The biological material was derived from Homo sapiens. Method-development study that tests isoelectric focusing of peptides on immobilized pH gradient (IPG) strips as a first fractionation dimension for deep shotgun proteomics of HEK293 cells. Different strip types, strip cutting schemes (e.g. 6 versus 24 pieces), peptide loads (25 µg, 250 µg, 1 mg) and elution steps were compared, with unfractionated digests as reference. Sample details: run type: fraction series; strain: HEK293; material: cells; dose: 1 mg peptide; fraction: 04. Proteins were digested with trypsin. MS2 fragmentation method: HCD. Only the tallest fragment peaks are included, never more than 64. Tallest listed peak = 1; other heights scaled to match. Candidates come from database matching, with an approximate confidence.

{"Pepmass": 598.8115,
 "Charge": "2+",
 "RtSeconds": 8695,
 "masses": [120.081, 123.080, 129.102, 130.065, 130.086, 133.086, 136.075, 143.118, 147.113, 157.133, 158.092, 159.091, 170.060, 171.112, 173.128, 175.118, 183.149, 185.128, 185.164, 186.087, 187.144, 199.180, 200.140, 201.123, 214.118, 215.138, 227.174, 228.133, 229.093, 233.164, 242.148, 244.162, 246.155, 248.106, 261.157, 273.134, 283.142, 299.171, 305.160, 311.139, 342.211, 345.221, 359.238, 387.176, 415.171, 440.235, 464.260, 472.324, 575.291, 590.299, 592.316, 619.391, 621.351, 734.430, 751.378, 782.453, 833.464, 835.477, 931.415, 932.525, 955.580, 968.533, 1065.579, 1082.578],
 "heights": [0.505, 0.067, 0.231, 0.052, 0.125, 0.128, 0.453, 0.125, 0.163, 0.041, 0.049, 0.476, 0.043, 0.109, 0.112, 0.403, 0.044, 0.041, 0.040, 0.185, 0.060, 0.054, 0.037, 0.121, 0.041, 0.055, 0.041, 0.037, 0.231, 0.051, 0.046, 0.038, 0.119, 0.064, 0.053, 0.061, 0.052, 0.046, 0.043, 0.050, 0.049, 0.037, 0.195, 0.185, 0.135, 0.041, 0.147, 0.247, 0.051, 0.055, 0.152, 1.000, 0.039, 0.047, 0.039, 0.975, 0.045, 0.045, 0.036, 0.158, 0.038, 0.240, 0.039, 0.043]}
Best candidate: (+43.01)-ANWYFLLAR (99%)
Theoretical neutral mass: 1195.6138 Da | Explained intensity: 66% | Bond coverage: 8 of 8 | Observed mass: 1195.608 Da
Assignments: 120.081 is imm(F), 136.075 is imm(Y), 157.133 is int. LA-CO, 158.092 is y1-NH3, 159.091 is imm(W), 175.118 is y1, 185.128 is int. LA, 199.180 is int. LL-CO, 227.174 is int. LL, 229.093 is b2, 233.164 is int. FL-CO, 246.155 is y2, 261.157 is int. FL, 283.142 is int. YF-CO, 311.139 is int. YF, 342.211 is y3-NH3, 359.238 is y3, 387.176 is a3, 415.171 is b3, 472.324 is y4, 590.299 is parent-NH3++, 619.391 is y5, 782.453 is y6, 968.533 is y7, 1082.578 is y8